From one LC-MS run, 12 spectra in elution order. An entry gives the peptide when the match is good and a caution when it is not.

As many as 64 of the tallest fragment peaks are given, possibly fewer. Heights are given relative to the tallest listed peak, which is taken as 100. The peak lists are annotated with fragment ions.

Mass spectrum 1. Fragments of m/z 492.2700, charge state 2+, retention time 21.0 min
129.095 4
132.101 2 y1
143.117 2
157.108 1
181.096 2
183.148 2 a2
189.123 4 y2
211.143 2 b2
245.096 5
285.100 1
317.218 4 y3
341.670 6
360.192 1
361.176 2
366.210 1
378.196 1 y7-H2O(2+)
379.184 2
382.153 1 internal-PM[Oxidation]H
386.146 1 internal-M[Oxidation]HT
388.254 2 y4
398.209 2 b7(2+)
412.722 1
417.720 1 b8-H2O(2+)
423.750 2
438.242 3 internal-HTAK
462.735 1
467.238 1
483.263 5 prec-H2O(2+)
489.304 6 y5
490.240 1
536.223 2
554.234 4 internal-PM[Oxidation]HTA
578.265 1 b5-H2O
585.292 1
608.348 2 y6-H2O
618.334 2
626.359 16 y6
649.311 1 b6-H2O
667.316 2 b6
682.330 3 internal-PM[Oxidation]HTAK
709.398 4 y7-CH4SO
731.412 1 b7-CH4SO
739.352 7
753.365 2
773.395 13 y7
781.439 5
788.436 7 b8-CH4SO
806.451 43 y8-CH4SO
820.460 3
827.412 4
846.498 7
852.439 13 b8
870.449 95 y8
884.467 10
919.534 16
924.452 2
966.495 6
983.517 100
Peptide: IPM[Oxidation]HTAKGL (prob. 99%)
Formula: C43H74N12O12S
Explained intensity: 55%
Protein match: Serine/threonine-protein phosphatase 2A 56 kDa regulatory subunit alpha isoform (PPP2R5A, Q15172)
Organism: Homo sapiens
Measured neutral mass: 982.525 Da
Order taken from the database: none

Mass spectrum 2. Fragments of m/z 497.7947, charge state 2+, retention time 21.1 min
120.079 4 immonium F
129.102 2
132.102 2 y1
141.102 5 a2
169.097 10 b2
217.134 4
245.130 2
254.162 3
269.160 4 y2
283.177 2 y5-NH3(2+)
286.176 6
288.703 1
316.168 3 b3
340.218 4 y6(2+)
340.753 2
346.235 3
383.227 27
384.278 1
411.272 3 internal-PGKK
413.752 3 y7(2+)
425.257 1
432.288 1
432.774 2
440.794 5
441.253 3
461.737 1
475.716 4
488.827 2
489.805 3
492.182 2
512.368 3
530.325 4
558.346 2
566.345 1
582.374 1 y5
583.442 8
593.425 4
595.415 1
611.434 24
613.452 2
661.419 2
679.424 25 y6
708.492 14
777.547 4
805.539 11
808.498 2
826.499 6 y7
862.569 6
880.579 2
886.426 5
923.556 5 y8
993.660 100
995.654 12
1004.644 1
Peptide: APFPGKKHL (prob. 99%)
Formula: C48H75N13O10
Explained intensity: 22%
Protein match: Nuclear pore complex protein Nup205 (NUP205, Q92621)
Organism: Homo sapiens
Measured neutral mass: 993.575 Da
Order taken from the database: G5-K7

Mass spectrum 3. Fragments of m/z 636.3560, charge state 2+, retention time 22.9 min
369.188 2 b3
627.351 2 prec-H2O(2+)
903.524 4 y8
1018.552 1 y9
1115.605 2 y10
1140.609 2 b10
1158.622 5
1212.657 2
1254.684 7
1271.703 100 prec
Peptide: RPDSRLGKTEL (prob. 90%)
Formula: C53H94N18O18
Explained intensity: 89%
Protein match: Histone-lysine N-methyltransferase SETD2 (SETD2, Q9BYW2)
Organism: Homo sapiens
Measured neutral mass: 1270.697 Da
Order taken from the database: S4-E10

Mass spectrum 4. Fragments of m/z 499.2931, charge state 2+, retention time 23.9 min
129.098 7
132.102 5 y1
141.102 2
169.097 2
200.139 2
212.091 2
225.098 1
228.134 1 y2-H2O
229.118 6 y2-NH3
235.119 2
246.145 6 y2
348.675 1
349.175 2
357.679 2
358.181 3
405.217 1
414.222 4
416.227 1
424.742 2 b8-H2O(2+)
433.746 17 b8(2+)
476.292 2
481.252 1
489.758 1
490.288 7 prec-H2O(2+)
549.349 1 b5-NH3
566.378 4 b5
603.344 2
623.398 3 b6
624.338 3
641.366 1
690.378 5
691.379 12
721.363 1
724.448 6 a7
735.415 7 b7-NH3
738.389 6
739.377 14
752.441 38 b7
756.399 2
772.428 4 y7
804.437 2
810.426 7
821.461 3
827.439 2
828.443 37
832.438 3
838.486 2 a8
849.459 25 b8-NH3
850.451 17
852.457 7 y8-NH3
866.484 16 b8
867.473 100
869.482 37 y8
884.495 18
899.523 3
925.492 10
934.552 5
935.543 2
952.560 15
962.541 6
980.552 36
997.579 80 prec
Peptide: KPRLAGENL (prob. 99%)
Formula: C43H76N14O13
Explained intensity: 44%
Protein match: DDB1- and CUL4-associated factor 12 (DCAF12, Q5T6F0)
Organism: Homo sapiens
Measured neutral mass: 996.572 Da
Order taken from the database: R3-A5

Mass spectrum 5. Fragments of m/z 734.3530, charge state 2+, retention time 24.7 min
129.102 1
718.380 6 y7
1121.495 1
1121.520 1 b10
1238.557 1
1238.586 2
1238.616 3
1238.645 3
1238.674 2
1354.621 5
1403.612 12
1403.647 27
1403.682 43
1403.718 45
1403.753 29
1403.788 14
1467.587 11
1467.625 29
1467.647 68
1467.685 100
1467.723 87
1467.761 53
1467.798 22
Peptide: M[Oxidation]PRYADASGRNTL (prob. 60%); else something unlisted (prob. 40%)
Measured neutral mass: 1466.691 Da

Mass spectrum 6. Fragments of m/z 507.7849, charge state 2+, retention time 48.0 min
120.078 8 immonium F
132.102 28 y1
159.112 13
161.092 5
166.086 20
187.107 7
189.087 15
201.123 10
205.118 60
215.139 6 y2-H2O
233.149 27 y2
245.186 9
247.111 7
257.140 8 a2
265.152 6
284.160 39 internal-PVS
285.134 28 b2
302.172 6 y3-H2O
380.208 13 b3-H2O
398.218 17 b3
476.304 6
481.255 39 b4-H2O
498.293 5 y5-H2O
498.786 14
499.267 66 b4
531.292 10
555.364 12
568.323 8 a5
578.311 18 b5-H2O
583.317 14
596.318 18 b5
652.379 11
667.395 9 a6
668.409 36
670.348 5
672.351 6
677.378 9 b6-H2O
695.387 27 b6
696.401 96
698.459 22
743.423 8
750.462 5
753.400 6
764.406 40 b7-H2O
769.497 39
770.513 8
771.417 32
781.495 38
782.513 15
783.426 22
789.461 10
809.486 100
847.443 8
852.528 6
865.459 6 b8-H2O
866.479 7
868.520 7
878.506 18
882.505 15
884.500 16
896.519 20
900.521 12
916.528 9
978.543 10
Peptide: HFITPVSTL (prob. 99%)
Formula: C48H75N11O13
Explained intensity: 35%
Protein match: Plakophilin-4 (PKP4, Q99569)
Organism: Homo sapiens
Measured neutral mass: 1013.555 Da
Order taken from the database: H1-F2
Looks chimeric with: VM[Oxidation]APRTVLL, charge 2, m/z 508.30; its peaks: y2 245.186; b2 247.111; b6 672.351; y6 698.459; y7 769.497; b7 771.417; b8 884.500; y8 916.528

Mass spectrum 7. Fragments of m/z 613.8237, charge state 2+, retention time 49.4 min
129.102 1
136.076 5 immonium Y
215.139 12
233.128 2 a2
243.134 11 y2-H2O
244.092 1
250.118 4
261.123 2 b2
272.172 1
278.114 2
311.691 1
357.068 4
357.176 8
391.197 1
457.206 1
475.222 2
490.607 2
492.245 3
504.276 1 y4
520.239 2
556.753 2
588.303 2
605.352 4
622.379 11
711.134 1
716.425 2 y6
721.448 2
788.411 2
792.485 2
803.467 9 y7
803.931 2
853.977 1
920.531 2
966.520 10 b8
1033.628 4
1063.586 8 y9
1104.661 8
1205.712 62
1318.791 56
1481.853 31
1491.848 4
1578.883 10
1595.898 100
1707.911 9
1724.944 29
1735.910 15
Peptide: YPYSLVSREL (prob. 90%)
Formula: C57H87N13O17
Explained intensity: 11%
Protein match: Transmembrane protein 214 (TMEM214, Q6NUQ4)
Organism: Homo sapiens
Measured neutral mass: 1225.633 Da
Order taken from the database: L5-V6, S7-R8, E9-L10

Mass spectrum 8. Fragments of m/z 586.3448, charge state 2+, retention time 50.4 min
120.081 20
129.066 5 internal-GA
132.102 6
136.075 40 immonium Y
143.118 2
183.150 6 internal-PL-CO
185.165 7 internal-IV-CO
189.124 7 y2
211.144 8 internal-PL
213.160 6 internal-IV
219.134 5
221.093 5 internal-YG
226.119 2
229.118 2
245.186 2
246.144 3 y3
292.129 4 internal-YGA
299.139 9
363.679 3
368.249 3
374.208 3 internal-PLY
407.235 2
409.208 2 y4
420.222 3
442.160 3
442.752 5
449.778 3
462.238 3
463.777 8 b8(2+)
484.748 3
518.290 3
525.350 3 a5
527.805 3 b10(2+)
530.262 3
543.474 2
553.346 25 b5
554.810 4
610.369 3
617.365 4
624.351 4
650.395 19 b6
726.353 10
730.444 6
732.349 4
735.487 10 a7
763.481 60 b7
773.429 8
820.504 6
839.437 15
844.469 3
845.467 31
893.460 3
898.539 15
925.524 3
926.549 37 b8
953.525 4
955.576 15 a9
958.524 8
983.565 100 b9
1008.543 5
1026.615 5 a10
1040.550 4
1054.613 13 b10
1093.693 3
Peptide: SPRIVPLYGAV (prob. 99%)
Formula: C55H90N14O14
Explained intensity: 63%
Protein match: Mitogen-activated protein kinase kinase kinase 14 (MAP3K14, Q99558)
Organism: Homo sapiens
Measured neutral mass: 1170.675 Da
Order taken from the database: S1-V5

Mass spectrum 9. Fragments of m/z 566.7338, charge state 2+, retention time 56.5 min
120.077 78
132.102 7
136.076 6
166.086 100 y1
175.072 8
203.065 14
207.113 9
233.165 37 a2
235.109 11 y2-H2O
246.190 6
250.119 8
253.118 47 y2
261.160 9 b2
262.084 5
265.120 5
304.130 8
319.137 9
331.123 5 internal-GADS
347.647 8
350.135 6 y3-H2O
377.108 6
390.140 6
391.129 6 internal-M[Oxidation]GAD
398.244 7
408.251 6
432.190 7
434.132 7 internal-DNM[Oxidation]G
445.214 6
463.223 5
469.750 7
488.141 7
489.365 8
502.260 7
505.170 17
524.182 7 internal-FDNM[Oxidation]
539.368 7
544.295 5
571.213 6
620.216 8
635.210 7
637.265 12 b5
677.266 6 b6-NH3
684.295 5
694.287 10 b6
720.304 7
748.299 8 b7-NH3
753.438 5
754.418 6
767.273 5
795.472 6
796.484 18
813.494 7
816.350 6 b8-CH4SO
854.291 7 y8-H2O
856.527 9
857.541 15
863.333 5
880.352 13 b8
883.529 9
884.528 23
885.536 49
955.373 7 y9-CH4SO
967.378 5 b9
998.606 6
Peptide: IFDNM[Oxidation]GADSF (prob. 99%)
Formula: C49H69N11O18S
Explained intensity: 40%
Protein match: Antizyme inhibitor 1 (AZIN1, O14977)
Organism: Homo sapiens
Measured neutral mass: 1131.453 Da
Order taken from the database: I1-F2, D3-M5, A7-D8

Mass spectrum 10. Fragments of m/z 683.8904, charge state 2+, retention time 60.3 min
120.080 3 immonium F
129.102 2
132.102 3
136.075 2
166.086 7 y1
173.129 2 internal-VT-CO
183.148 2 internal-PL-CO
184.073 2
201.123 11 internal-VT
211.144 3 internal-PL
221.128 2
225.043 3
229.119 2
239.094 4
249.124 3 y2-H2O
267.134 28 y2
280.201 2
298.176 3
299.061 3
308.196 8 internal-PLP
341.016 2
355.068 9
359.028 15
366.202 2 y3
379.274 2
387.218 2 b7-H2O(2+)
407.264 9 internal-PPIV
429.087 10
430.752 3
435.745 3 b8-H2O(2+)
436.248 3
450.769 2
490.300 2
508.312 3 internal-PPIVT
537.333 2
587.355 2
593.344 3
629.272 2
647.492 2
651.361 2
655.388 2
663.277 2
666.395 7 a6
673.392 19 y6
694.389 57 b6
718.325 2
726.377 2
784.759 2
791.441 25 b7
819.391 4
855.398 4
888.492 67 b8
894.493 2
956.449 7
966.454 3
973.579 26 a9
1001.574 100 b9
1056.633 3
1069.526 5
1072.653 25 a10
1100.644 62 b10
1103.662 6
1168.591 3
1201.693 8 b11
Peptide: TPREPLPPIVTF (prob. 99%)
Formula: C65H103N15O17
Explained intensity: 78%
Protein match: Neurogenic locus notch homolog protein 2 (NOTCH2, Q04721)
Organism: Homo sapiens
Measured neutral mass: 1365.766 Da
Order taken from the database: T1-L6

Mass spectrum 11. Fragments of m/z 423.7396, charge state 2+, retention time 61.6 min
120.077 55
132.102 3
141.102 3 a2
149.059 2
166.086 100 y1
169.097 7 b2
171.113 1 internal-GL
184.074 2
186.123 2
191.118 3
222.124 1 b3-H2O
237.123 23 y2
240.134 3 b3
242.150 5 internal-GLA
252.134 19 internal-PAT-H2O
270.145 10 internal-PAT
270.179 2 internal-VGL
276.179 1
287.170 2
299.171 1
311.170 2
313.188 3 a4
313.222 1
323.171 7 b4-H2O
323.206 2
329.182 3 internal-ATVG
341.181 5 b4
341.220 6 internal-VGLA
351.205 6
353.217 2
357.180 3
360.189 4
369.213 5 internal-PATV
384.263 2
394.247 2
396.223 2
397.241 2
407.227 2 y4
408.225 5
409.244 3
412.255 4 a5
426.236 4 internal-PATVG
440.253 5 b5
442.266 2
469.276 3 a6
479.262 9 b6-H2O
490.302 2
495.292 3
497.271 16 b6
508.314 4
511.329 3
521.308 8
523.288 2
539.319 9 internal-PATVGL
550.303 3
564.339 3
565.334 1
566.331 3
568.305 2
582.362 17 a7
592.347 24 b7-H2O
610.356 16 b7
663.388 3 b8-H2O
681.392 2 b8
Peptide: APATVGLAF (prob. 99%)
Formula: C40H63N9O11
Explained intensity: 69%
Protein match: Elongin-B (ELOB, Q15370)
Organism: Homo sapiens
Measured neutral mass: 845.465 Da
Order taken from the database: A1-P2

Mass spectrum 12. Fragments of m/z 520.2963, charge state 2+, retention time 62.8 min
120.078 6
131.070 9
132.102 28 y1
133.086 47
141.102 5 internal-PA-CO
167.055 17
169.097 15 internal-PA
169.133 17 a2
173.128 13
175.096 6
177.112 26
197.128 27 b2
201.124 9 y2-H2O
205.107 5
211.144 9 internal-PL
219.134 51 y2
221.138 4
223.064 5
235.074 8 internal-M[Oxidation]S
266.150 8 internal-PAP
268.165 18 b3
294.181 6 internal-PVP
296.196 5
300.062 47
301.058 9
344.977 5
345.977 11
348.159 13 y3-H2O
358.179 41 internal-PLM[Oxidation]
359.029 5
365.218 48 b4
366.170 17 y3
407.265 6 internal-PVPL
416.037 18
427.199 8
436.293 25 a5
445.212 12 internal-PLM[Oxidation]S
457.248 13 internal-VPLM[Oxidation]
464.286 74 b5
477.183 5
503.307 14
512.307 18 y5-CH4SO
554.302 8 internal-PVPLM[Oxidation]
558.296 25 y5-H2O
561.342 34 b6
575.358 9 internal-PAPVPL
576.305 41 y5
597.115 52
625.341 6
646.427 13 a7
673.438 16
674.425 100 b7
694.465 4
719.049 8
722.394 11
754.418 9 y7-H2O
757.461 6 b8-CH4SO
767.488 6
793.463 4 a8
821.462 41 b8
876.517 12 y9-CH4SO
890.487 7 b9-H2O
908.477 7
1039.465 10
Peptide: VPAPVPLM[Oxidation]SL (prob. 98%)
Formula: C48H82N10O13S
Explained intensity: 67%
Protein match: Serine/arginine repetitive matrix protein 2 (SRRM2, Q9UQ35)
Organism: Homo sapiens
Measured neutral mass: 1038.578 Da
Order taken from the database: V1-P2

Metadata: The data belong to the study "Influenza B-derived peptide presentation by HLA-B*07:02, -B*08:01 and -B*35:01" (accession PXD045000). The sample originates from Homo sapiens. The study identifies influenza B virus peptides presented by HLA-B*07:02, -B*08:01 and -B*35:01, using C1R B-lymphoblastoid cells transfected with each allele, infected with influenza B or left uninfected, and profiling HLA class I immunopeptidomes. This deposit holds the uninfected C1R.B*07:02 and C1R.B*35:01 samples, each split into 9 peptide fraction pools. Sample conditions: strain: C1R.B*07:02; material: B-lymphoblastoid cells; genotype: transfected with HLA-B*07:02; treatment: uninfected; extract: HLA class I peptides immunopurified with W6/32 antibody; fraction: pool 2. Digestion enzyme: none used. Mass spectrometer: Q Exactive.